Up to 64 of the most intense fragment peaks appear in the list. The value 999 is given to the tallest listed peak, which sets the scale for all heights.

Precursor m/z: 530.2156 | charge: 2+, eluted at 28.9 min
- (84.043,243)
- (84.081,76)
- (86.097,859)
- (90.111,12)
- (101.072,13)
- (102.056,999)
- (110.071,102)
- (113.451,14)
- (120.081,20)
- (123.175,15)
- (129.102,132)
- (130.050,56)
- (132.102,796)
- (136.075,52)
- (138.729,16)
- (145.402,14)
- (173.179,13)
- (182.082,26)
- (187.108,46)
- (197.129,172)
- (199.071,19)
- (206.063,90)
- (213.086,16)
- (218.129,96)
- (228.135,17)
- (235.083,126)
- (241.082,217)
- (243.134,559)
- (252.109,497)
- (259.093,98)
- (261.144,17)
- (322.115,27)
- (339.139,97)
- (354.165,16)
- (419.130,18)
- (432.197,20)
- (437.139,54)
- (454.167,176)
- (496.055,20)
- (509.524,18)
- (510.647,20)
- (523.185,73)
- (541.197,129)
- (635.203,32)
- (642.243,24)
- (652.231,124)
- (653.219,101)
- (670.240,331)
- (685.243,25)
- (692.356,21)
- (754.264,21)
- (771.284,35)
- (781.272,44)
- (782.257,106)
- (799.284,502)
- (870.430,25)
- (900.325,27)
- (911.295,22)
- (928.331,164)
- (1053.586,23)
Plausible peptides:
#1 NHSDSEEEL - confident
Molecular formula: C41H62N12O21
Monoisotopic mass: 1058.4152 Da
Precursor error: +1.3 ppm
Backbone bonds with an ion: 7 of 8
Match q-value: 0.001
Neutral mass: 1058.417 Da
Residues the ladder does not order: N1-H2
Peak labels: 132.102 y1, 261.144 y2, 252.109 b2, 339.139 b3, 454.167 b4, 541.197 b5, 670.240 b6, 799.284 b7, 928.331 b8, 243.134 y2-H2O, 235.083 b2-NH3, 322.115 b3-NH3, 437.139 b4-NH3, 523.185 b5-H2O, 652.231 b6-H2O, 653.219 b6-NH3, 781.272 b7-H2O, 782.257 b7-NH3, 911.295 b8-NH3, 642.243 a6, 771.284 a7, 900.325 a8, 241.082 internal EE-H2O, 259.093 internal EE, 86.097 imm. L/I, 102.056 imm. E, 110.071 imm. H

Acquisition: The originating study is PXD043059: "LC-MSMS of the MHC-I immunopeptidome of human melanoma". Biological source: Homo sapiens. Recorded for this sample: extract: MHC class I immunoprecipitated peptides. Peptides analyzed as is, no protease digest. Note that the instrument was orbitrap.